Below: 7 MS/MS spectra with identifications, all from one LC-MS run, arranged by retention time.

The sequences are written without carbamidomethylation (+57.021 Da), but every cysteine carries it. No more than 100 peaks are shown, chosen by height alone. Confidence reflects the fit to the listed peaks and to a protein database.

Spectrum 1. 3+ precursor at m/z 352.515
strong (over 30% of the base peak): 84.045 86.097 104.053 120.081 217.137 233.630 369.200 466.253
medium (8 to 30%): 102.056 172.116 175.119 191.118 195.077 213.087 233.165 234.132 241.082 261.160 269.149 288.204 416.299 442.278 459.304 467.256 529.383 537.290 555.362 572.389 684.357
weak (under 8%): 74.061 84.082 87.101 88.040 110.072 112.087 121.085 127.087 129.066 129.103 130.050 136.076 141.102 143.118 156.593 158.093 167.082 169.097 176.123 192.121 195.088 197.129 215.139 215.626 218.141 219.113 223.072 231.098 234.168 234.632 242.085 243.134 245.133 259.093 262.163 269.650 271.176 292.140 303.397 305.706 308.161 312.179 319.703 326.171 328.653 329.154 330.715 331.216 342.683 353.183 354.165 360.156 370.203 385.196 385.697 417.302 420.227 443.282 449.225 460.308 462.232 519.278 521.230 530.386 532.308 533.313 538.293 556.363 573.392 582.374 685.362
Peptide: EELFAPGHR
Certainty: 99%
Fragment ions:
175.119 y1 +R
312.179 y2 +H
156.593 y2++
369.200 y3 +G
466.253 y4 +P
233.630 y4++
537.290 y5 +A
269.149 y5++
684.357 y6 +F
342.683 y6++
259.093 b2 +EE
158.093 y1-NH3
449.225 y4-NH3
241.082 b2-H2O
354.165 b3-H2O
102.056 a1
231.098 a2
141.102 AP-CO internal
169.097 AP internal
191.118 FA-CO internal
195.088 GH internal
215.139 EL-CO internal
219.113 FA internal
233.165 LF-CO internal
243.134 EL internal
261.160 LF internal
292.140 PGH internal
84.045 imm E-H2O
86.097 imm L/I
110.072 imm H
112.087 imm R-NH3
120.081 imm F
87.101 imm L/I isotope
121.085 imm F isotope
176.123 y1 isotope
192.121 FA-CO internal isotope
234.132 y4++ isotope
234.168 LF-CO internal isotope
234.632 y4++ 2nd isotope
242.085 b2-H2O isotope
262.163 LF internal isotope
269.650 y5++ isotope
370.203 y3 isotope
467.256 y4 isotope
538.293 y5 isotope
685.362 y6 isotope

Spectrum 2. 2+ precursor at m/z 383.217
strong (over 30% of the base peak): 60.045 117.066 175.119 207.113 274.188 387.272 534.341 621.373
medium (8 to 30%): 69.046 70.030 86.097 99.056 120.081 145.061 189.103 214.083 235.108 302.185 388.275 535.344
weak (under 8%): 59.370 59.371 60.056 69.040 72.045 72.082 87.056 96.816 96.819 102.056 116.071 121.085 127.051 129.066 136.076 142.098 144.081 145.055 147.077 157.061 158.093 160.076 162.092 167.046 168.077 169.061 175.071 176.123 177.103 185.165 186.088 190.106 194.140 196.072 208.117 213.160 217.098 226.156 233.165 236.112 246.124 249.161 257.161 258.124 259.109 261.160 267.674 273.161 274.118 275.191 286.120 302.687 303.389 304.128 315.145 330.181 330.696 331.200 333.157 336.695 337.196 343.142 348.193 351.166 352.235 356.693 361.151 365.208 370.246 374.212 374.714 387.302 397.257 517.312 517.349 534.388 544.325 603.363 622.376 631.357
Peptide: GSSFLVR
Certainty: 99%
Fragment ions:
175.119 y1 +R
274.188 y2 +V
387.272 y3 +L
534.341 y4 +F
267.674 y4++
621.373 y5 +S
145.061 b2 +GS
158.093 y1-NH3
257.161 y2-NH3
370.246 y3-NH3
517.312 y4-NH3
603.363 y5-H2O
302.185 y5-H2O++
127.051 b2-H2O
214.083 b3-H2O
361.151 b4-H2O
117.066 a2
374.212 parent-H2O++
147.077 SS-CO internal
157.061 SS-H2O internal
175.071 SS internal
185.165 LV-CO internal
207.113 SF-CO internal
213.160 LV internal
217.098 SF-H2O internal
233.165 FL-CO internal
235.108 SF internal
261.160 FL internal
330.181 SFL-H2O internal
348.193 SFL internal
60.045 imm S
72.082 imm V
86.097 imm L/I
120.081 imm F
121.085 imm F isotope
176.123 y1 isotope
208.117 SF-CO internal isotope
236.112 SF internal isotope
275.191 y2 isotope
302.687 y5-H2O++ isotope
374.714 parent-H2O++ isotope
388.275 y3 isotope
535.344 y4 isotope
622.376 y5 isotope

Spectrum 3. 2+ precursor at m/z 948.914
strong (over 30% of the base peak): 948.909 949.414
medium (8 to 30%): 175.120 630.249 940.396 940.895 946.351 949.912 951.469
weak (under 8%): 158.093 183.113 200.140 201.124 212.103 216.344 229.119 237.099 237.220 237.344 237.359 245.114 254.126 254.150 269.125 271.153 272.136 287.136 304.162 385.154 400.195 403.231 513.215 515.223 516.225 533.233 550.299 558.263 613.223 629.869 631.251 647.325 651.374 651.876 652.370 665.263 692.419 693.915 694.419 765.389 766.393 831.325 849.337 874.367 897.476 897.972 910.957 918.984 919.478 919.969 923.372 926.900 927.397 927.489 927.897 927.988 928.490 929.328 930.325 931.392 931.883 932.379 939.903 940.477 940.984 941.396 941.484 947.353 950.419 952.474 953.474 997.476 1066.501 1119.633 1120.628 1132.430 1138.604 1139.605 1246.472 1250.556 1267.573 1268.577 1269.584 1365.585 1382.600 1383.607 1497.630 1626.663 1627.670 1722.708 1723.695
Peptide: NREDDSNDWNTFVER
Certainty: 99%
Fragment ions:
175.120 y1 +R
304.162 y2 +E
403.231 y3 +V
550.299 y4 +F
765.389 y6 +NT
951.469 y7 +W
1066.501 y8 +D
1267.573 y10 +SN
1382.600 y11 +D
1497.630 y12 +D
1626.663 y13 +E
271.153 b2 +NR
400.195 b3 +E
515.223 b4 +D
630.249 b5 +D
831.325 b7 +SN
946.351 b8 +D
1132.430 b9 +W
1246.472 b10 +N
1722.708 b14
158.093 y1-NH3
287.136 y2-NH3
1250.556 y10-NH3
1365.585 y11-NH3
254.126 b2-NH3
613.223 b5-NH3
929.328 b8-NH3
665.263 b11-H2O++
939.903 parent-H2O++
940.396 parent-NH3++
948.909 parent++
201.124 VE-CO internal
229.119 VE internal
516.225 b4 isotope
631.251 b5 isotope
766.393 y6 isotope
930.325 b8-NH3 isotope
940.895 parent-NH3++ isotope
941.396 parent-NH3++ 2nd isotope
947.353 b8 isotope
949.414 parent++ isotope
949.912 parent++ 2nd isotope
950.419 parent++ 3rd isotope
952.474 y7 isotope
953.474 y7 2nd isotope
1268.577 y10 isotope
1269.584 y10 2nd isotope
1383.607 y11 isotope
1627.670 y13 isotope

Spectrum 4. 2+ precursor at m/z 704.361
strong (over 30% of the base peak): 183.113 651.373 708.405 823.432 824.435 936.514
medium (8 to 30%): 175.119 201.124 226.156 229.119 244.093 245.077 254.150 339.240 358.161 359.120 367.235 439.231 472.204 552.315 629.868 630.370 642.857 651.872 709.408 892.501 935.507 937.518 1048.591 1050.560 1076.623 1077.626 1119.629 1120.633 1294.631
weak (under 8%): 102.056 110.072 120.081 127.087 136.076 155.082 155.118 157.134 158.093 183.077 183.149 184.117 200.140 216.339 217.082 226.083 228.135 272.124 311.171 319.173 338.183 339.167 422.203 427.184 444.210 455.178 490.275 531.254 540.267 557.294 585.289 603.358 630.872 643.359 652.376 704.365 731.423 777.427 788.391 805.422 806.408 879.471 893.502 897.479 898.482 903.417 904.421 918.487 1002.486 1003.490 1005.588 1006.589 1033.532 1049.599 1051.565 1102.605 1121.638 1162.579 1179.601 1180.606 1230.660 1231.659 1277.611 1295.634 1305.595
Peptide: IDENIDGVITYR
Certainty: 99%
Fragment ions:
175.119 y1 +R
338.183 y2 +Y
439.231 y3 +T
552.315 y4 +I
708.405 y6 +GV
823.432 y7 +D
936.514 y8 +I
1050.560 y9 +N
1179.601 y10 +E
1294.631 y11 +D
229.119 b2 +ID
358.161 b3 +E
472.204 b4 +N
585.289 b5 +I
158.093 y1-NH3
422.203 y3-NH3
805.422 y7-H2O
806.408 y7-NH3
1033.532 y9-NH3
1162.579 y10-NH3
1277.611 y11-NH3
455.178 b4-NH3
201.124 a2
444.210 a4
557.294 a5
704.365 parent++
200.140 NI-CO internal
217.082 DE-CO internal
226.083 EN-H2O internal
228.135 NI internal
244.093 EN internal
245.077 DE internal
272.124 DGV internal
359.120 DEN internal
102.056 imm E
136.076 imm Y
709.408 y6 isotope
824.435 y7 isotope
937.518 y8 isotope
1051.565 y9 isotope
1180.606 y10 isotope
1295.634 y11 isotope

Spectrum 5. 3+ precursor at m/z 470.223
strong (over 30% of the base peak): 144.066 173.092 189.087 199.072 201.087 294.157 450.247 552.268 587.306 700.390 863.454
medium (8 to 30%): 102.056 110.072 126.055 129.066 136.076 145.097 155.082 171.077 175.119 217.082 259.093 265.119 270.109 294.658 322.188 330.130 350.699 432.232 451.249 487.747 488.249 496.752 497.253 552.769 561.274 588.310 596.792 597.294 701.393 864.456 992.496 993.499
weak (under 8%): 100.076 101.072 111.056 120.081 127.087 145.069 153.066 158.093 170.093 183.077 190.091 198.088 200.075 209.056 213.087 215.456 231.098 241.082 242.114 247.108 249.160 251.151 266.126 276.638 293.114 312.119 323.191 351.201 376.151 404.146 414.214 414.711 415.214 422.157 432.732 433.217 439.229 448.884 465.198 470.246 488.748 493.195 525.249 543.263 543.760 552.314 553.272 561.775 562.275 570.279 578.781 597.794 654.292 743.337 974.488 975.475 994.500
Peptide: DTAEEYLHQFR
Certainty: 99%
Fragment ions:
175.119 y1 +R
322.188 y2 +F
450.247 y3 +Q
587.306 y4 +H
294.157 y4++
700.390 y5 +L
350.699 y5++
863.454 y6 +Y
432.232 y6++
992.496 y7 +E
496.752 y7++
561.274 y8++ +E
596.792 y9++ +A
217.082 b2 +DT
158.093 y1-NH3
433.217 y3-NH3
570.279 y4-NH3
974.488 y7-H2O
975.475 y7-NH3
487.747 y7-H2O++
552.268 y8-H2O++
199.072 b2-H2O
270.109 b3-H2O
189.087 a2
145.097 TA-CO internal
155.082 TA-H2O internal
173.092 TA internal
183.077 AE-H2O internal
201.087 AE internal
231.098 EE-CO internal
241.082 EE-H2O internal
251.151 LH internal
259.093 EE internal
265.119 EY-CO internal
266.126 HQ internal
293.114 EY internal
312.119 AEE-H2O internal
330.130 AEE internal
404.146 EEY-H2O internal
414.214 YLH internal
422.157 EEY internal
493.195 AEEY internal
101.072 imm Q
102.056 imm E
110.072 imm H
120.081 imm F
136.076 imm Y
190.091 a2 isotope
200.075 b2-H2O isotope
294.658 y4++ isotope
323.191 y2 isotope
351.201 y5++ isotope
432.732 y6++ isotope
451.249 y3 isotope
488.249 y7-H2O++ isotope
488.748 y7-H2O++ 2nd isotope
497.253 y7++ isotope
552.769 y8-H2O++ isotope
553.272 y8-H2O++ 2nd isotope
561.775 y8++ isotope
562.275 y8++ 2nd isotope
588.310 y4 isotope
597.294 y9++ isotope
597.794 y9++ 2nd isotope
701.393 y5 isotope
864.456 y6 isotope
993.499 y7 isotope
994.500 y7 2nd isotope

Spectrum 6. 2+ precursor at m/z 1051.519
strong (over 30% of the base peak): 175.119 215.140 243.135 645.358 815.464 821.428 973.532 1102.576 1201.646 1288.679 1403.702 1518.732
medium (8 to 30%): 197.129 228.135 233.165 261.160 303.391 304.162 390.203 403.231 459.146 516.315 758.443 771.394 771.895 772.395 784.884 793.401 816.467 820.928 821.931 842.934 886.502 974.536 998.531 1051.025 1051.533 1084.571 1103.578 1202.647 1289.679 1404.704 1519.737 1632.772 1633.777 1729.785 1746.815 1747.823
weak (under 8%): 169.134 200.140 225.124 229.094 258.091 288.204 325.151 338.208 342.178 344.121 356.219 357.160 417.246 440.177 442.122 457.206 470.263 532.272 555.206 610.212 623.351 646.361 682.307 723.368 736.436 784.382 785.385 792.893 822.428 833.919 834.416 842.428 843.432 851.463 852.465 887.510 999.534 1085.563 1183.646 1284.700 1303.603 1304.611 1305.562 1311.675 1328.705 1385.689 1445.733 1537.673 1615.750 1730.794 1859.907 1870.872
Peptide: EIINNDDSVESAGLELVER
Certainty: 99%
Fragment ions:
175.119 y1 +R
304.162 y2 +E
403.231 y3 +V
516.315 y4 +L
645.358 y5 +E
758.443 y6 +L
815.464 y7 +G
886.502 y8 +A
973.532 y9 +S
1102.576 y10 +E
1201.646 y11 +V
1288.679 y12 +S
1403.702 y13 +D
1518.732 y14 +D
1632.772 y15 +N
1746.815 y16 +N
1859.907 y17 +I
243.135 b2 +EI
356.219 b3 +I
470.263 b4 +N
1084.571 y10-H2O
1385.689 y13-H2O
1615.750 y15-NH3
1729.785 y16-NH3
225.124 b2-H2O
338.208 b3-H2O
682.307 b6-NH3
215.140 a2
200.140 IN-CO internal
228.135 IN internal
229.094 NN internal
342.178 INN internal
344.121 NND internal
457.206 INND internal
459.146 NNDD internal
646.361 y5 isotope
816.467 y7 isotope
887.510 y8 isotope
974.536 y9 isotope
1103.578 y10 isotope
1202.647 y11 isotope
1289.679 y12 isotope
1404.704 y13 isotope
1519.737 y14 isotope
1633.777 y15 isotope
1730.794 y16-NH3 isotope
1747.823 y16 isotope

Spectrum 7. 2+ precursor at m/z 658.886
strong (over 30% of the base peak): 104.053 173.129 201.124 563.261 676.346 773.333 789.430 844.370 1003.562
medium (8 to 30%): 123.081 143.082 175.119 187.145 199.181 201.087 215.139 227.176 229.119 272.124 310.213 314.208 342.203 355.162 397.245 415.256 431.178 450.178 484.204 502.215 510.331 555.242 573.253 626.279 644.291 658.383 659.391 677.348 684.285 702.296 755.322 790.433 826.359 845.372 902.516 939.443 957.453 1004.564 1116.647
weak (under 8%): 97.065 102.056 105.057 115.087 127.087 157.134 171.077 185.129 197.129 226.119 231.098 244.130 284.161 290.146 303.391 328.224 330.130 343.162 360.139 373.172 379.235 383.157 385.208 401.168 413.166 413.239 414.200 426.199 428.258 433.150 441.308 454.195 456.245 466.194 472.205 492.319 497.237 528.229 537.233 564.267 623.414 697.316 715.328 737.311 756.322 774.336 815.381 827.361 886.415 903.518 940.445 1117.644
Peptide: SLLTLLLLCDR
Certainty: 99%
Fragment ions:
175.119 y1 +R
290.146 y2 +D
450.178 y3 +C
563.261 y4 +L
676.346 y5 +L
789.430 y6 +L
902.516 y7 +L
1003.562 y8 +T
1116.647 y9 +L
201.124 b2 +SL
314.208 b3 +L
415.256 b4 +T
433.150 y3-NH3
397.245 b4-H2O
510.331 b5-H2O
623.414 b6-H2O
173.129 a2
310.213 LLT-H2O internal
328.224 LLT internal
441.308 LLTL internal
564.267 y4 isotope
677.348 y5 isotope
790.433 y6 isotope
903.518 y7 isotope
1004.564 y8 isotope
1117.644 y9 isotope

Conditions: Organism(s): Methanococcus maripaludis. The study asks which genes and proteins of the methanogenic archaeon Methanococcus maripaludis respond to selenium supply. Five replicate cultures grown with selenite (culture 0) were serially passaged eight times in selenium-free medium (cultures 1 to 8), and the proteome and transcriptome of selenium-adequate and selenium-depleted cells were compared. Selenium sources and putative transporter mutants were further tested with a reporter strain. Cell pellets lysed in urea/thiourea, reduced with DTT, alkylated with iodoacetamide, trypsin digested, ZipTip C18 desalted; nanoLC on Acclaim PepMap C18 with label-free DDA on a Q Exactive HF via NanoMate. Digested with trypsin. Tandem mass spectra were obtained by HCD.